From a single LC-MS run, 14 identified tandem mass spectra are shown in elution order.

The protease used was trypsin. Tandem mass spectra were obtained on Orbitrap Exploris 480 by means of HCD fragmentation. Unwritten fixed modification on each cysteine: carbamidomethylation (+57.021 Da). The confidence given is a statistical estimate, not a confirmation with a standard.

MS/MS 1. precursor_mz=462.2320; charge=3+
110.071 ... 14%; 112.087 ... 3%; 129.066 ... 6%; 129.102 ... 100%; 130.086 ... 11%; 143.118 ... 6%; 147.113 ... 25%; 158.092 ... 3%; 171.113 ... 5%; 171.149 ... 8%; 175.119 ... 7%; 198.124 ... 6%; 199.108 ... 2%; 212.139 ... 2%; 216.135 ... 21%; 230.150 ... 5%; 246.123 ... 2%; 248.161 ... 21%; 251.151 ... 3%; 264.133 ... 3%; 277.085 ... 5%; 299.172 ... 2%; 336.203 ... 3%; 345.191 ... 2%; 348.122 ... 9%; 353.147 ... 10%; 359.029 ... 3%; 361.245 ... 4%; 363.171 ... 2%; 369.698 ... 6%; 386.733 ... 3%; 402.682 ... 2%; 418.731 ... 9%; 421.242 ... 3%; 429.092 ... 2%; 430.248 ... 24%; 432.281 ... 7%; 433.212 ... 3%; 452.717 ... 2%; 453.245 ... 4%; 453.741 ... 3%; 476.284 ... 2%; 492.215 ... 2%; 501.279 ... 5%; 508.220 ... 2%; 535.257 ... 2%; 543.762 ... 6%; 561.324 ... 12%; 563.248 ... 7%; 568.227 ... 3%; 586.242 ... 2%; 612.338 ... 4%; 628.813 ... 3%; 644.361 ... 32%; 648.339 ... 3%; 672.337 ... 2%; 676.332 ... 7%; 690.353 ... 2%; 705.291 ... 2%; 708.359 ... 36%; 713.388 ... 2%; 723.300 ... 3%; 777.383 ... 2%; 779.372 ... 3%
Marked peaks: 147.113 -> y1 | 476.284 -> y4 | 543.762 -> y9^2+ | 628.813 -> y11^2+ | 129.066 -> b2 | 299.172 -> b4 | 129.102 -> y1-H2O | 130.086 -> y1-NH3 | 158.092 -> a3 | 110.071 -> imm. H
Likeliest peptide: GAGLTDEQHSNKK (probable, 90%)
Calculated mass: 1383.6743 Da; Bonds covered: 4 of 12; Measured neutral mass: 1383.674 Da
Probably co-isolated: SKM(ox)EAITK [z=2] - 216.135 -> b2 | 248.161 -> y2 | 361.245 -> y3 | 363.171 -> b3 | 432.281 -> y4 | 492.215 -> b4 | 561.324 -> y5 | 563.248 -> b5 | 676.332 -> b6 | 708.359 -> y6 | 777.383 -> b7

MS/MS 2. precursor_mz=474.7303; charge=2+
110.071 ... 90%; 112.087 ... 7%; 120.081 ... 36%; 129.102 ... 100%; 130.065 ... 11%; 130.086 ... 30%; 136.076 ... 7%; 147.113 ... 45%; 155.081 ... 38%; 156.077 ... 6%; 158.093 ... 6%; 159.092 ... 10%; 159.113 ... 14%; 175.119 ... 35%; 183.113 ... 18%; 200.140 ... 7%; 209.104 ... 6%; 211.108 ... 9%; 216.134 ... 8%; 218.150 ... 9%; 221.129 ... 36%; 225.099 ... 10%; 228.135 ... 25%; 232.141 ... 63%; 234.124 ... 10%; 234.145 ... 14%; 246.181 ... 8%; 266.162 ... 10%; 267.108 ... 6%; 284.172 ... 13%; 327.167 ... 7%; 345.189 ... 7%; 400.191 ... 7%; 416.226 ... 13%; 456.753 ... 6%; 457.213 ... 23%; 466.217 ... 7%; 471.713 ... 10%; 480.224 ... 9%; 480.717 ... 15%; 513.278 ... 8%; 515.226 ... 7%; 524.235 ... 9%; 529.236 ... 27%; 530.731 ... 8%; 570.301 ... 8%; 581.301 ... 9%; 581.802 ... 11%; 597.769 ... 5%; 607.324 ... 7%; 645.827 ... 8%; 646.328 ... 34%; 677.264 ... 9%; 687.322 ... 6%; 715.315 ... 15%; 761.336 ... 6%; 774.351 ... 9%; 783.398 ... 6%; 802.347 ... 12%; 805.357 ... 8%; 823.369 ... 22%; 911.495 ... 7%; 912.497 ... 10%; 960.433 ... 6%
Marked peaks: 147.113 -> y1 | 234.145 -> y2 | 400.191 -> b3 | 529.236 -> b4 | 715.315 -> b5 | 802.347 -> b6 | 129.102 -> y1-H2O | 130.086 -> y1-NH3 | 216.134 -> y2-H2O | 687.322 -> a5 | 774.351 -> a6 | 466.217 -> prec-NH3^2+ | 112.087 -> imm. R-NH3 | 159.092 -> imm. W
Likeliest peptide: NREEWSK (probable, 90%)
Calculated mass: 947.4461 Da; Bonds covered: 4 of 6; Measured neutral mass: 947.446 Da

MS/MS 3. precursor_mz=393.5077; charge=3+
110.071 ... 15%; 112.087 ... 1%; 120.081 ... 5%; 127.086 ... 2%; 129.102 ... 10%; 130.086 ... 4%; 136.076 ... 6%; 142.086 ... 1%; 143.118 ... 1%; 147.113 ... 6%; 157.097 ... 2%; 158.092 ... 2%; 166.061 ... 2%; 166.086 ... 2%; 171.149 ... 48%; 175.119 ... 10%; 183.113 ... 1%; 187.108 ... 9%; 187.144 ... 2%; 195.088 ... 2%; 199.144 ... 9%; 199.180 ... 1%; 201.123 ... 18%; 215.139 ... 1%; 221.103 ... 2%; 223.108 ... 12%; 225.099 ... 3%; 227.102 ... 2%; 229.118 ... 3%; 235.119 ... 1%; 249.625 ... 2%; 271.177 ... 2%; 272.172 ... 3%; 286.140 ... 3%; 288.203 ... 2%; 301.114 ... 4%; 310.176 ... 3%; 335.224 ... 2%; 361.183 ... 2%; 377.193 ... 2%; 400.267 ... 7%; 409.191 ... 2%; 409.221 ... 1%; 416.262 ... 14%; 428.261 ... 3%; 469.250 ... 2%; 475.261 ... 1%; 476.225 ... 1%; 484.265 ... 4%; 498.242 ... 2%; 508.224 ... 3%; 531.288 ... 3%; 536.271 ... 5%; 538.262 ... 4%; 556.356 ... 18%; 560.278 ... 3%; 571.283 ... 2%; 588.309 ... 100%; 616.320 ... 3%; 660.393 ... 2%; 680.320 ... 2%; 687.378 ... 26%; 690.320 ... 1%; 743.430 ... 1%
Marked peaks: 175.119 -> y1 | 272.172 -> y2 | 680.320 -> y5 | 409.191 -> y6^2+ | 158.092 -> y1-NH3 | 469.250 -> y4-CH4SO | 616.320 -> y5-CH4SO | 377.193 -> y6-CH4SO^2+ | 183.113 -> b2-CH4SO | 110.071 -> imm. H | 112.087 -> imm. R-NH3 | 120.081 -> imm. F
Likeliest peptide: VM(ox)DHFM(ox)NPR (probable, 90%)
Calculated mass: 1177.5008 Da; Bonds covered: 4 of 8; Measured neutral mass: 1177.501 Da

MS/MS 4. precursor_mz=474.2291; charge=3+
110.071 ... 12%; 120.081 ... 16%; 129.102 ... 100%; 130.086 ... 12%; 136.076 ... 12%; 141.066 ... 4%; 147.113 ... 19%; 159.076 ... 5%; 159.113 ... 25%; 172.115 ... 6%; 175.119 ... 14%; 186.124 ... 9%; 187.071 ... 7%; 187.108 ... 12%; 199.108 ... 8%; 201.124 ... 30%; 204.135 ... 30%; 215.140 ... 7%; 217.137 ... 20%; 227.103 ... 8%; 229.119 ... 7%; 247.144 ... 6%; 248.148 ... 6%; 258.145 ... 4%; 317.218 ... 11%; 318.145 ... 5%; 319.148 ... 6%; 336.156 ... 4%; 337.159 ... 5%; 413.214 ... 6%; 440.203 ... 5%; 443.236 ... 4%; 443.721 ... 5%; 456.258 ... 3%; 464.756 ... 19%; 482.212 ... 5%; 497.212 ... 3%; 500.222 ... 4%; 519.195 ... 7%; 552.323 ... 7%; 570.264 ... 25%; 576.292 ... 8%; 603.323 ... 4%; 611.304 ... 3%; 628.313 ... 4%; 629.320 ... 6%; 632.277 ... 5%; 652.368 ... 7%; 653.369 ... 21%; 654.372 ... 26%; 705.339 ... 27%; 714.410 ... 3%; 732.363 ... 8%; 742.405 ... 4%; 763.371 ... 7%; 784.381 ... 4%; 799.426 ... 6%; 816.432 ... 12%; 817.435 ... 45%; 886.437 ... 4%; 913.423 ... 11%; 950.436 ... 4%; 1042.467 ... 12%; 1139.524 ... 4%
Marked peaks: 175.119 -> y1 | 603.323 -> y5 | 732.363 -> y6 | 440.203 -> y7^2+ | 950.436 -> y8 | 229.119 -> b2 | 886.437 -> y8-CH4SO | 201.124 -> a2
Likeliest peptide: DLEIAM(ox)EEGNKR (probable, 90%)
Calculated mass: 1419.6664 Da; Bonds covered: 6 of 11; Measured neutral mass: 1419.665 Da

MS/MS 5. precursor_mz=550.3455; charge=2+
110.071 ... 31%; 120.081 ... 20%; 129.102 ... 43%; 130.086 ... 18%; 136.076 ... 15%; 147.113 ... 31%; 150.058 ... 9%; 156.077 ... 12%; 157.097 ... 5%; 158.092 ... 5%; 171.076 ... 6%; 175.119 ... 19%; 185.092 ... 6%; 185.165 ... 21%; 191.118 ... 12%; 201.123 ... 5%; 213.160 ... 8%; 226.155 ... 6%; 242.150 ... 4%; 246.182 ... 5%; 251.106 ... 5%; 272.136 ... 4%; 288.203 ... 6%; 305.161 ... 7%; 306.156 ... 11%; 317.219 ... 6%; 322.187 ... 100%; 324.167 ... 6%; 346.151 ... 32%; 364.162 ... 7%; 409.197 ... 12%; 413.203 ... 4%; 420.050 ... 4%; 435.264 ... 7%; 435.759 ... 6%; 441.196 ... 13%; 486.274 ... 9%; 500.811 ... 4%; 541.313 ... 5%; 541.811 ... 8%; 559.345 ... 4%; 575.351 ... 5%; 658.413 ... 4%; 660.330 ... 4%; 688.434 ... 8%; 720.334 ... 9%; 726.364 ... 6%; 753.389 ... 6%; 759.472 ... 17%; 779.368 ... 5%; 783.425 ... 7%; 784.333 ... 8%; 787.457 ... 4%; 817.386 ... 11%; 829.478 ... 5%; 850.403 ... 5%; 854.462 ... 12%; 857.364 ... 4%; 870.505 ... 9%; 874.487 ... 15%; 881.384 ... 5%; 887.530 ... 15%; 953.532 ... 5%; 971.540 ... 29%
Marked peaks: 147.113 -> y1 | 575.351 -> y5 | 688.434 -> y6 | 759.472 -> y7 | 887.530 -> y8 | 500.811 -> y9^2+ | 213.160 -> b2 | 129.102 -> y1-H2O | 130.086 -> y1-NH3 | 870.505 -> y8-NH3 | 435.264 -> y8-H2O^2+ | 435.759 -> y8-NH3^2+ | 185.165 -> a2
Likeliest peptide: VLQALNVSKK (confident, 99%)
Calculated mass: 1098.6761 Da; Bonds covered: 6 of 9; Measured neutral mass: 1098.676 Da
Probably co-isolated: KPSEVLEAVK [z=2] - 226.155 -> b2 | 246.182 -> y2 | 317.219 -> y3 | 559.345 -> y5 | 658.413 -> y6 | 783.425 -> b7 | 787.457 -> y7 | 854.462 -> b8 | 874.487 -> y8 | 953.532 -> b9 | 971.540 -> y9

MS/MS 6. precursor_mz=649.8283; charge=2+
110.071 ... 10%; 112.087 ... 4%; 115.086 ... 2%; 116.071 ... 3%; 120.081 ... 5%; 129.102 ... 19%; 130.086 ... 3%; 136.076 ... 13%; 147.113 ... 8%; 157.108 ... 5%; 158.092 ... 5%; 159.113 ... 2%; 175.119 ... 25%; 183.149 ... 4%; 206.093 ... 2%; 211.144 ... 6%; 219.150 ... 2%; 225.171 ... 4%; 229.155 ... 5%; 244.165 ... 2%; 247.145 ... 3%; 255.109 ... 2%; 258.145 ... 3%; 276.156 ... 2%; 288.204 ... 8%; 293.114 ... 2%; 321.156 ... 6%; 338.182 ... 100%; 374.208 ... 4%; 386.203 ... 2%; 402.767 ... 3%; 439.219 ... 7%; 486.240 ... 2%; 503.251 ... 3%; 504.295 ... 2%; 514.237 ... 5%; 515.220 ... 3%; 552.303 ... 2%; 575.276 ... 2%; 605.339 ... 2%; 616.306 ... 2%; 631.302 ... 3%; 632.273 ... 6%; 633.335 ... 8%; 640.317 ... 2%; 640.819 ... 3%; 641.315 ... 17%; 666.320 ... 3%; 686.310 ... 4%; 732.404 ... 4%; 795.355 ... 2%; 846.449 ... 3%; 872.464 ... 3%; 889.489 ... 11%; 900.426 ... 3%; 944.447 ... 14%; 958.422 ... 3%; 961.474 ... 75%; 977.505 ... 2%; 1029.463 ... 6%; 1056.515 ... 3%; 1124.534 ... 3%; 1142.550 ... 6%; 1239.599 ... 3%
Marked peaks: 175.119 -> y1 | 338.182 -> y2 | 666.320 -> y5 | 795.355 -> y6 | 958.422 -> y7 | 1029.463 -> y8 | 1142.550 -> y9 | 504.295 -> b4 | 633.335 -> b5 | 732.404 -> b6 | 846.449 -> b7 | 961.474 -> b8 | 1124.534 -> b9 | 157.108 -> y1-H2O | 158.092 -> y1-NH3 | 321.156 -> y2-NH3 | 616.306 -> b5-NH3 | 944.447 -> b8-NH3 | 605.339 -> a5 | 640.819 -> prec-H2O^2+ | 641.315 -> prec-NH3^2+ | 293.114 -> internal YE | 112.087 -> imm. R-NH3 | 136.076 -> imm. Y
Likeliest peptide: RLAYEVNDYR (confident, 99%)
Calculated mass: 1297.6415 Da; Bonds covered: 9 of 9; Measured neutral mass: 1297.642 Da

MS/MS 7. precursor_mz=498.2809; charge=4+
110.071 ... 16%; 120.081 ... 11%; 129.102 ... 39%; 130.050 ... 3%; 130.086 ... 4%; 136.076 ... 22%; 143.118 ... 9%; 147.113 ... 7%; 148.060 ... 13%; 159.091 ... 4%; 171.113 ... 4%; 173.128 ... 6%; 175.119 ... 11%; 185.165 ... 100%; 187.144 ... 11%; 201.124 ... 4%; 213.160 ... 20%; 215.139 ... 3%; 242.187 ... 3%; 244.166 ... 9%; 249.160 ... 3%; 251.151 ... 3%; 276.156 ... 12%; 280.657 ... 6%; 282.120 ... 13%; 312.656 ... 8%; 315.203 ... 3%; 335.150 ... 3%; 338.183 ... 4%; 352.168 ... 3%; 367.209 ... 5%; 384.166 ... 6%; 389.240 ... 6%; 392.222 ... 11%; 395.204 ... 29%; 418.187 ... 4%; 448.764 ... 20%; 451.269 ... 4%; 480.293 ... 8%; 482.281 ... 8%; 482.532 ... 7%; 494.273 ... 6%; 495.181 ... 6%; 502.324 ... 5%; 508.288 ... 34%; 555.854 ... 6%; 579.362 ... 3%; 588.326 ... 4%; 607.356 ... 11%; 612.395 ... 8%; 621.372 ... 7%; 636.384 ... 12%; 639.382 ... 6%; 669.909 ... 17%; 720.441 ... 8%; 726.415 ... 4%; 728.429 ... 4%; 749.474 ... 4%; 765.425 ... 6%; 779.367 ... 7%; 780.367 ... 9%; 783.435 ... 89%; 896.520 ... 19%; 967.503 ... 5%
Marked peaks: 175.119 -> y1 | 728.429 -> y6 | 555.854 -> y9^2+ | 612.395 -> y10^2+ | 669.909 -> y11^2+ | 418.187 -> b3 | 384.166 -> b6^2+ | 482.281 -> prec-CH4SO^4+ | 110.071 -> imm. H | 482.532 -> prec-CH4SO^4+ isotope
Likeliest peptide: M(ox)RNPHDIIIRPIITER (probable, 90%)
Calculated mass: 1989.0942 Da; Bonds covered: 6 of 15; Measured neutral mass: 1989.094 Da

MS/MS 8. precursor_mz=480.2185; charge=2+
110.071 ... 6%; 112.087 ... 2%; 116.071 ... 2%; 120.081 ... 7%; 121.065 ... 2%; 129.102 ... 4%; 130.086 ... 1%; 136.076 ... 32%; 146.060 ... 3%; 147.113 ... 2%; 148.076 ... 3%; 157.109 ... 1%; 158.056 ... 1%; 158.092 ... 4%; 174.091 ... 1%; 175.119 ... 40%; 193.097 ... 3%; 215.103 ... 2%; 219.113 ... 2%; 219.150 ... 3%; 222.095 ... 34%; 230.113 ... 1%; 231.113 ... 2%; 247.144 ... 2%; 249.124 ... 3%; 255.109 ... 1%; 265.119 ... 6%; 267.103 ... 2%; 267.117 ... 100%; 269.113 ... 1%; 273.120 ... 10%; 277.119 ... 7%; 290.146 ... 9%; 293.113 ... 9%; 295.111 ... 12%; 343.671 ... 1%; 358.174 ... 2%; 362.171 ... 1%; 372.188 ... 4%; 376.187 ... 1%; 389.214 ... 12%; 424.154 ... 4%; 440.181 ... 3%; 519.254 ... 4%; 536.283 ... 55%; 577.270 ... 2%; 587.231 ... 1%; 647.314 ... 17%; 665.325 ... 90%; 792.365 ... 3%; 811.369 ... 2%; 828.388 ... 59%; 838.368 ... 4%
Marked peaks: 175.119 -> y1 | 290.146 -> y2 | 389.214 -> y3 | 536.283 -> y4 | 665.325 -> y5 | 828.388 -> y6 | 295.111 -> b2 | 424.154 -> b3 | 157.109 -> y1-H2O | 158.092 -> y1-NH3 | 273.120 -> y2-NH3 | 372.188 -> y3-NH3 | 519.254 -> y4-NH3 | 647.314 -> y5-H2O | 811.369 -> y6-NH3 | 267.117 -> a2 | 215.103 -> internal VD | 219.150 -> internal FV-CO | 247.144 -> internal FV | 249.124 -> internal EF-CO | 265.119 -> internal YE-CO | 277.119 -> internal EF | 293.113 -> internal YE | 358.174 -> internal EFV-H2O | 362.171 -> internal FVD | 376.187 -> internal EFV | 440.181 -> internal YEF | 112.087 -> imm. R-NH3 | 120.081 -> imm. F | 136.076 -> imm. Y
Likeliest peptide: MYEFVDR (confident, 99%)
Calculated mass: 958.4219 Da; Bonds covered: 6 of 6; Measured neutral mass: 958.422 Da

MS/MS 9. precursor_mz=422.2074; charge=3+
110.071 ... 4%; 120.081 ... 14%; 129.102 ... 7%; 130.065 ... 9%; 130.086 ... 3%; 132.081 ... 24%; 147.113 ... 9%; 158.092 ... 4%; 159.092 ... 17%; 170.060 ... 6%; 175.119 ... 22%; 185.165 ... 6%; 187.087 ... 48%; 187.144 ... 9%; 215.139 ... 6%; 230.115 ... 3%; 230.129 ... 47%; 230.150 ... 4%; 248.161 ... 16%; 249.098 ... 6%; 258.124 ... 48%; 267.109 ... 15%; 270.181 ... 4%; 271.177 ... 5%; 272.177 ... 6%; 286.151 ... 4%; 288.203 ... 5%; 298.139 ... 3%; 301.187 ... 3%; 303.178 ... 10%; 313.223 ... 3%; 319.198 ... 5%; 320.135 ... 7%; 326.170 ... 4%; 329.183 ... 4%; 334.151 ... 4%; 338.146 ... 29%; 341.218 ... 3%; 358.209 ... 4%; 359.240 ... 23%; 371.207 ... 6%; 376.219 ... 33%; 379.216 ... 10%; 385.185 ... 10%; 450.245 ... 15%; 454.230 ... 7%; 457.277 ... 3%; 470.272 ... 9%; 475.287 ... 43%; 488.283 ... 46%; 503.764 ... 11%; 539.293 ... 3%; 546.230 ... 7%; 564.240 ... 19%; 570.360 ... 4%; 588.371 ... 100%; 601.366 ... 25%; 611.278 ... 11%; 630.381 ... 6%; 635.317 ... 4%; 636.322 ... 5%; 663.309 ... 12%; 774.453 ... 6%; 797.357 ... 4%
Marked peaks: 175.119 -> y1 | 303.178 -> y2 | 450.245 -> y3 | 636.322 -> y4 | 454.230 -> y6^2+ | 503.764 -> y7^2+ | 158.092 -> y1-NH3 | 286.151 -> y2-NH3 | 611.278 -> b5-H2O | 797.357 -> b6-H2O | 120.081 -> imm. F | 159.092 -> imm. W
Likeliest peptide: EEVRDWFQR (probable, 90%)
Calculated mass: 1263.5996 Da; Bonds covered: 6 of 8; Measured neutral mass: 1263.600 Da

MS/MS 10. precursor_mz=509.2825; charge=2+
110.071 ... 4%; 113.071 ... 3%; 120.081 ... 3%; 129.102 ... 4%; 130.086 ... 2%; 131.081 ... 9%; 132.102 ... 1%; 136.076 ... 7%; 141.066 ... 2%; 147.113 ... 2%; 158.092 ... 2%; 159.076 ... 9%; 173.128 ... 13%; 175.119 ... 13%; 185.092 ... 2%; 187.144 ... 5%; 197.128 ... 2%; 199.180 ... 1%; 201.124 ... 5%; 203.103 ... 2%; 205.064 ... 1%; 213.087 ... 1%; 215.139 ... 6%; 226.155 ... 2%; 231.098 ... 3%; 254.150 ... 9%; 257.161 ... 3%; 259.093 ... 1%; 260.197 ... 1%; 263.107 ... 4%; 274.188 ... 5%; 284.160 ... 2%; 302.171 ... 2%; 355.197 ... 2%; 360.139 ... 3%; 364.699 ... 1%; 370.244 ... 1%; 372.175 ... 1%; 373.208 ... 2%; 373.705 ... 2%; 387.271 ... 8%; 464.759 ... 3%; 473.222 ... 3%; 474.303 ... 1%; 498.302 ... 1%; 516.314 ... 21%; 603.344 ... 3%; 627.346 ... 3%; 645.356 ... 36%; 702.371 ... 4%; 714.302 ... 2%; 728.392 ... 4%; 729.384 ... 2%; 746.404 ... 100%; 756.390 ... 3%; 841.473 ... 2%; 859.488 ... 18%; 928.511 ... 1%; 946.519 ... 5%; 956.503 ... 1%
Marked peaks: 175.119 -> y1 | 274.188 -> y2 | 387.271 -> y3 | 516.314 -> y4 | 645.356 -> y5 | 746.404 -> y6 | 373.705 -> y6^2+ | 859.488 -> y7 | 946.519 -> y8 | 159.076 -> b2 | 373.208 -> b4 | 158.092 -> y1-NH3 | 257.161 -> y2-NH3 | 370.244 -> y3-NH3 | 498.302 -> y4-H2O | 627.346 -> y5-H2O | 728.392 -> y6-H2O | 729.384 -> y6-NH3 | 364.699 -> y6-H2O^2+ | 841.473 -> y7-H2O | 928.511 -> y8-H2O | 464.759 -> y8-H2O^2+ | 141.066 -> b2-H2O | 254.150 -> b3-H2O | 355.197 -> b4-H2O | 131.081 -> a2 | 173.128 -> internal SI-CO | 187.144 -> internal IT-CO | 197.128 -> internal IT-H2O | 201.124 -> internal SI | 203.103 -> internal TE-CO | 213.087 -> internal TE-H2O | 215.139 -> internal IT | 231.098 -> internal TE | 259.093 -> internal EE | 284.160 -> internal SIT-H2O | 302.171 -> internal SIT | 360.139 -> internal TEE | 372.175 -> internal EEL | 473.222 -> internal ITEE
Likeliest peptide: ASITEELVR (confident, 99%)
Calculated mass: 1016.5502 Da; Bonds covered: 8 of 8; Measured neutral mass: 1016.550 Da

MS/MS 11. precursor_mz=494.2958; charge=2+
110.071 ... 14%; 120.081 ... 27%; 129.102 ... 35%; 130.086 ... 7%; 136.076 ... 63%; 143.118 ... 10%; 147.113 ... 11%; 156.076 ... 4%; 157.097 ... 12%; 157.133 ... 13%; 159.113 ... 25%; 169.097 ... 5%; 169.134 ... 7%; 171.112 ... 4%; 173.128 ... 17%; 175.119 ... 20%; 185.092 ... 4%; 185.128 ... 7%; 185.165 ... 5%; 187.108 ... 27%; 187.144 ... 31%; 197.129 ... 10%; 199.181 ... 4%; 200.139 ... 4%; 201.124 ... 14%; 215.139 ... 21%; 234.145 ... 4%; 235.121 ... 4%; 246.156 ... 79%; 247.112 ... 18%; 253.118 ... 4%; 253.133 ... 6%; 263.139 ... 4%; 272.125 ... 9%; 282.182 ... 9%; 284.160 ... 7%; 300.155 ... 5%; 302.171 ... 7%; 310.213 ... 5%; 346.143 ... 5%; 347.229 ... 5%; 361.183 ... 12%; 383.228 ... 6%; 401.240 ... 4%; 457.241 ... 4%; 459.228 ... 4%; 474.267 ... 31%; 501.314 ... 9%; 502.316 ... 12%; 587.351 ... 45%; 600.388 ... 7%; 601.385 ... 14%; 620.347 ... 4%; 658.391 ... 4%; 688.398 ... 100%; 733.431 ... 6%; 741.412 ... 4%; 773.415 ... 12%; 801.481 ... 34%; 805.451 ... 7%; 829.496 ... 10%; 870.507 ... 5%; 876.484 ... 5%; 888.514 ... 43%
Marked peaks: 175.119 -> y1 | 246.156 -> y2 | 361.183 -> y3 | 474.267 -> y4 | 587.351 -> y5 | 688.398 -> y6 | 801.481 -> y7 | 888.514 -> y8 | 187.108 -> b2 | 401.240 -> b4 | 457.241 -> y4-NH3 | 870.507 -> y8-H2O | 169.097 -> b2-H2O | 282.182 -> b3-H2O | 383.228 -> b4-H2O | 159.113 -> a2 | 173.128 -> internal SI-CO | 187.144 -> internal IT-CO | 197.129 -> internal IT-H2O | 201.124 -> internal SI | 215.139 -> internal IT | 284.160 -> internal SIT-H2O | 300.155 -> internal IDA | 302.171 -> internal SIT
Likeliest peptide: VSITLIDAR (confident, 99%)
Calculated mass: 986.5760 Da; Bonds covered: 8 of 8; Measured neutral mass: 986.577 Da

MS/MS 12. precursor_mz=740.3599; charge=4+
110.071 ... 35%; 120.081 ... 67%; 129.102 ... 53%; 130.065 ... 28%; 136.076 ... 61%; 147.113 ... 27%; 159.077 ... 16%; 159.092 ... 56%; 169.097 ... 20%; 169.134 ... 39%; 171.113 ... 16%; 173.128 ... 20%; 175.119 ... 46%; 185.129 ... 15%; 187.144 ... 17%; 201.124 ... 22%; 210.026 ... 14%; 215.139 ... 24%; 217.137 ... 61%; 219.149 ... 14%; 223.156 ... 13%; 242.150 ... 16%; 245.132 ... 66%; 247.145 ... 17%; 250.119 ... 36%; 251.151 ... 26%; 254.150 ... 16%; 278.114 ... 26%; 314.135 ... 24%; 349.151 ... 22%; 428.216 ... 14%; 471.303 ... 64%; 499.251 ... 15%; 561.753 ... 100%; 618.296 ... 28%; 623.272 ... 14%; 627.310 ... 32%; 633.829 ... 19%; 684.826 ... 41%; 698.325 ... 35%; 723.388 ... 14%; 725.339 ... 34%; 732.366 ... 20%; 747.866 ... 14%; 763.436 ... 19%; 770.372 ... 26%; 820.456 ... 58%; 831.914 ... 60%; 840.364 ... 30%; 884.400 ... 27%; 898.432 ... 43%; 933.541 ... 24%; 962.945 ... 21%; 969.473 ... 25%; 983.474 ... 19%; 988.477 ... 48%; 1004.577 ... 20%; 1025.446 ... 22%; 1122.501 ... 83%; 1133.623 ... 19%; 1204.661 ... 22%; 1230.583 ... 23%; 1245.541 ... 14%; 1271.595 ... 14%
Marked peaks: 175.119 -> y1 | 471.303 -> y4 | 723.388 -> y6 | 747.866 -> y14^2+ | 831.914 -> y16^2+ | 988.477 -> y19^2+ | 698.325 -> b7 | 884.400 -> b8 | 983.474 -> b9 | 314.135 -> internal PTD | 110.071 -> imm. H | 159.092 -> imm. W
Likeliest peptide: SPAGAWQWVPTDPAAADTVQDAHDPAKR (probable, 90%)
Calculated mass: 2957.4056 Da; Bonds covered: 8 of 27; Measured neutral mass: 2957.410 Da

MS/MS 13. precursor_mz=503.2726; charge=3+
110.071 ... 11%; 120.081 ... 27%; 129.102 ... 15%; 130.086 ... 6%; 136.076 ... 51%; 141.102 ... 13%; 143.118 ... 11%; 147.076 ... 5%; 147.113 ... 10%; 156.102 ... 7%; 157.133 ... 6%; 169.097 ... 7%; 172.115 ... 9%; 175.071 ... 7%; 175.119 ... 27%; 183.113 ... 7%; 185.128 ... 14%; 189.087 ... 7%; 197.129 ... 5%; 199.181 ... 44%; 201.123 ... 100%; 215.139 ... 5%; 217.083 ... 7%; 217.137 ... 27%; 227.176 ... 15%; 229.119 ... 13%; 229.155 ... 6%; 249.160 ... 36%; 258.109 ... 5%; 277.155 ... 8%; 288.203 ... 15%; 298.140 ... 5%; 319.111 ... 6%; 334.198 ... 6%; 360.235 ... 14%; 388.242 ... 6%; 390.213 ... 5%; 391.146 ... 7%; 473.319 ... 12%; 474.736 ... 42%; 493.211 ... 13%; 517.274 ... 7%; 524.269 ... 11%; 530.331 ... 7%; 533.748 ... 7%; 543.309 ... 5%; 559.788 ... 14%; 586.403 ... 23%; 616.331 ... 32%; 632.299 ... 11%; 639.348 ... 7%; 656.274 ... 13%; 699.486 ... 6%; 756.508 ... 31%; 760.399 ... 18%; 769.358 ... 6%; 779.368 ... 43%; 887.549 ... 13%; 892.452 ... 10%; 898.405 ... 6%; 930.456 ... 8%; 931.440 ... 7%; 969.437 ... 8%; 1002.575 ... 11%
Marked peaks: 175.119 -> y1 | 388.242 -> y3 | 474.736 -> y8^2+ | 524.269 -> y9^2+ | 559.788 -> y10^2+ | 616.331 -> y11^2+ | 277.155 -> b2 | 930.456 -> y8-H2O | 931.440 -> y8-NH3 | 249.160 -> a2 | 120.081 -> imm. F | 136.076 -> imm. Y
Likeliest peptide: YILAVPNFSDGRR (confident, 99%)
Calculated mass: 1506.7943 Da; Bonds covered: 6 of 12; Measured neutral mass: 1506.796 Da

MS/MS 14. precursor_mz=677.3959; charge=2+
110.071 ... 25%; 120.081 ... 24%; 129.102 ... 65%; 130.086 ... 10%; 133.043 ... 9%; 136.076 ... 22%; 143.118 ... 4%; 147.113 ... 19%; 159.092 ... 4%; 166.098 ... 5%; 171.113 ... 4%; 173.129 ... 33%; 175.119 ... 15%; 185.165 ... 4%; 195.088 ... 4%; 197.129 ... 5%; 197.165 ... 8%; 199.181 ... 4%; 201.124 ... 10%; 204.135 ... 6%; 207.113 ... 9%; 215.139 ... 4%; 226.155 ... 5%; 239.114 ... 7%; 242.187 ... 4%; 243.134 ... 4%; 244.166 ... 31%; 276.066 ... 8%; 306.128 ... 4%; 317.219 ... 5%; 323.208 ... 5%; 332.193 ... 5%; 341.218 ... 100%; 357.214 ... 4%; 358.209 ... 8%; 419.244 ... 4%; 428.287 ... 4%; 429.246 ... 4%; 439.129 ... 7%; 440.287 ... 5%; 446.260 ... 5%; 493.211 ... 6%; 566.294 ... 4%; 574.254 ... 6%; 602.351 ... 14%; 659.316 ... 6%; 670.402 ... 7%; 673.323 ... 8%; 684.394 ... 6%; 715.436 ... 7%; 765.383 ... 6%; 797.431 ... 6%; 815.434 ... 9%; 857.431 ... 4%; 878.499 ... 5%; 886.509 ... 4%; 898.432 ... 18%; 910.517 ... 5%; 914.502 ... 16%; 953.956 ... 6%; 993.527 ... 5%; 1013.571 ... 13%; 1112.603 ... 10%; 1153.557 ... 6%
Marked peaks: 147.113 -> y1 | 244.166 -> y2 | 341.218 -> y3 | 440.287 -> y4 | 670.402 -> y6 | 1112.603 -> y10 | 242.187 -> b2 | 357.214 -> b3 | 684.394 -> b6 | 815.434 -> b7 | 914.502 -> b8 | 1013.571 -> b9 | 129.102 -> y1-H2O | 130.086 -> y1-NH3 | 226.155 -> y2-H2O | 323.208 -> y3-H2O | 797.431 -> b7-H2O | 886.509 -> a8
Likeliest peptide: KIDVLDMVVPPK (confident, 99%)
Calculated mass: 1352.7738 Da; Bonds covered: 8 of 11; Measured neutral mass: 1352.777 Da